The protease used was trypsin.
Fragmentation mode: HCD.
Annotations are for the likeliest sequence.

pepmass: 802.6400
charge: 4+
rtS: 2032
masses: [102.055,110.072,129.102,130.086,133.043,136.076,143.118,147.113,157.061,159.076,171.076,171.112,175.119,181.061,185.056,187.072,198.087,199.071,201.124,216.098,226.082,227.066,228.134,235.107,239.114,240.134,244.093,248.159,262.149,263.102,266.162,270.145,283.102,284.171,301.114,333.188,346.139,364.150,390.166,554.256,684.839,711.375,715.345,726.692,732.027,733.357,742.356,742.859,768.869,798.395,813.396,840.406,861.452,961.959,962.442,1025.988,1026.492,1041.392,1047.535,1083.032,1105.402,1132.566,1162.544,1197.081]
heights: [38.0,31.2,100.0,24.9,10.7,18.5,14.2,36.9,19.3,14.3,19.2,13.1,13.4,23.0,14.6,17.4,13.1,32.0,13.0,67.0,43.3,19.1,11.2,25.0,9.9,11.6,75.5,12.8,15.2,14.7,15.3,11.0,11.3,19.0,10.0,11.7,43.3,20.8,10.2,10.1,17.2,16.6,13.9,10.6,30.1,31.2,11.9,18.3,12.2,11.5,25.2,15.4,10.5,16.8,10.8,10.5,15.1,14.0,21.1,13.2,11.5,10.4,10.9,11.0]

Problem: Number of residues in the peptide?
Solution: The peptide has 29 residues.

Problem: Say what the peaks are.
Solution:
147.113 y1
284.171 y2
733.357 y6
861.452 y7
1047.535 y9
1162.544 y10
840.406 y14^2
962.442 y16^2
1026.492 y17^2
1083.032 y18^2
1132.566 y19^2
1197.081 y20^2
798.395 y20^3
244.093 b2
813.396 b16^2
129.102 y1-H2O
130.086 y1-NH3
266.162 y2-H2O
715.345 y6-H2O
226.082 b2-H2O
227.066 b2-NH3
216.098 a2
143.118 int(GI-CO)
159.076 int(TG)
171.112 int(GI)
187.072 int(GE)
239.114 int(TH)
301.114 int(GGGE)
390.166 int(EPY)
102.055 imm E
110.072 imm H
136.076 imm Y

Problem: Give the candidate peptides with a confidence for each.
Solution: NETGGGEGIEVLKN(deam)EPYEKDGEKGQYTHK (good)

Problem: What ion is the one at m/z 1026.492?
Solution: m/z 1026.492, ion y17^2, the last 17 residues (KNEPYEKDGEKGQYTHK), charge 2+.

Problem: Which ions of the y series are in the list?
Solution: y1, y2, y6, y7, y9, y10, y14, y16, y17, y18, y19 and y20.

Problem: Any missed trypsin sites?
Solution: 3 altogether: after K13, K19 and K23.